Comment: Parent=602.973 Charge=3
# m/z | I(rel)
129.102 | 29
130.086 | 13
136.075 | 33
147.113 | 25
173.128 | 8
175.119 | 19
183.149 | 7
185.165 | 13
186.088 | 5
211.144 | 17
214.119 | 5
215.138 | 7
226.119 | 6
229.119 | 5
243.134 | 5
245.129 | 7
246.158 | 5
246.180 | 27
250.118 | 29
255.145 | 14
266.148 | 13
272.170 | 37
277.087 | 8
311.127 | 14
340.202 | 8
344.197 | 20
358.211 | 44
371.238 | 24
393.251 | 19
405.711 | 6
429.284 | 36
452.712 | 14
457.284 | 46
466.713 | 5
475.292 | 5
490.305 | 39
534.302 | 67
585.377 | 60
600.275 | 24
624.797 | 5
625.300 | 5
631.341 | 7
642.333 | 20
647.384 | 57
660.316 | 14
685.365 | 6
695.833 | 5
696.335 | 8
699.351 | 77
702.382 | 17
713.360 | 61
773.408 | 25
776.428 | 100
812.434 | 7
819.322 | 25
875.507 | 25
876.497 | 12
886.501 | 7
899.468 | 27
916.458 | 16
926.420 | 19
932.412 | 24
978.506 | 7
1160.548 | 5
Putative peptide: M(ox)ENDKGQLVELYVPR (99%)
Modified residues: oxidation on M1 | Formula: C78H127N21O26S | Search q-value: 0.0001 | Neutral mass: 1805.897 Da | Order not fixed by the main ion series: M1-E2, N3-Q7
Identified fragments:
175.119,y1
272.170,y2
371.238,y3
534.302,y4
647.384,y5
776.428,y6
875.507,y7
277.087,b2
819.322,b7
932.412,b8
466.713,b8^2+
1160.548,b10
255.145,y2-NH3
136.075,immonium Y

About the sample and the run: The sample was taken from Saccharomyces cerevisiae. The sample: strain: BY4741; material: cells; genotype: NAT3-protein A tagged; treatment: bait Nat3p (NatB); extract: IgG affinity purification of translating ribosomes (sel-TRAP). The digesting enzyme was trypsin. Spectra were acquired by HCD fragmentation; the instrument was Q Exactive.